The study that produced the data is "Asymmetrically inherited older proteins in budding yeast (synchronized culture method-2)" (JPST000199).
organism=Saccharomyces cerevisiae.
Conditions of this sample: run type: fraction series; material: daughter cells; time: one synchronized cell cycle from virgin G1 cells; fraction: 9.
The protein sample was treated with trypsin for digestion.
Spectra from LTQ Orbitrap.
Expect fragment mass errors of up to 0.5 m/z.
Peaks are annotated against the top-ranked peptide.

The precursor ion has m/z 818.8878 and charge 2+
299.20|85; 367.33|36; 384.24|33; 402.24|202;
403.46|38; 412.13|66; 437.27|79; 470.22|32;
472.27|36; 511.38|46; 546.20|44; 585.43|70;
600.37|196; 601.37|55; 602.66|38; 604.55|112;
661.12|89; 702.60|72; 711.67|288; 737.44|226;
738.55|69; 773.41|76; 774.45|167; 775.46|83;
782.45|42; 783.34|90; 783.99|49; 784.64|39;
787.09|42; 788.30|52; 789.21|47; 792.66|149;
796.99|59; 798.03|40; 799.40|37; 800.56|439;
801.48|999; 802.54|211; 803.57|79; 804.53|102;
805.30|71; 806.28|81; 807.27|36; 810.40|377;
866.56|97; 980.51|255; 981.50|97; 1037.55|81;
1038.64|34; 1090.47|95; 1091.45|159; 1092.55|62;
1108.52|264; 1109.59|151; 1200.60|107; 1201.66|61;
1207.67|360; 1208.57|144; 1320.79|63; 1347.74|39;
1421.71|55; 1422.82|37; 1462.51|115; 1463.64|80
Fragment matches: 437.27 y(3) +FDR, 600.37 y(4) +Y, 737.44 y(5) +H, 866.56 y(6) +E, 980.51 y(7) +N, 1108.52 y(8) +Q, 1207.67 y(9) +V, 604.55 y(9)^2+, 1320.79 y(10) +I, 661.12 y(10)^2+, 1421.71 y(11) +T, 711.67 y(11)^2+, 1037.55 b(9), 1200.60 b(10) +Y, 1347.74 b(11) +F, 1090.47 y(8)-18, 1091.45 y(8)-17, 299.20 b(3)-18, 511.38 b(5)-18, 402.24 a(4), 601.37 y(4) 13C, 738.55 y(5) 13C, 981.50 y(7) 13C, 1038.64 b(9) 13C, 1092.55 y(8)-17 13C, 1109.59 y(8) 13C, 1201.66 b(10) 13C, 1208.57 y(9) 13C, 1422.82 y(11) 13C
Peptide candidates:
* SQTIVQNEHYFDR [99%]
Mods: none | Formula: C71H105N21O24 | Calculated monoisotopic mass: 1635.7641 Da | Precursor mass error: -1.9 ppm | Bonds covered: 10 of 12 | Protein: 3',5'-cyclic-nucleotide phosphodiesterase 2 (PDE2, P06776) | Position in protein: 15-27 | Observed mass: 1635.761 Da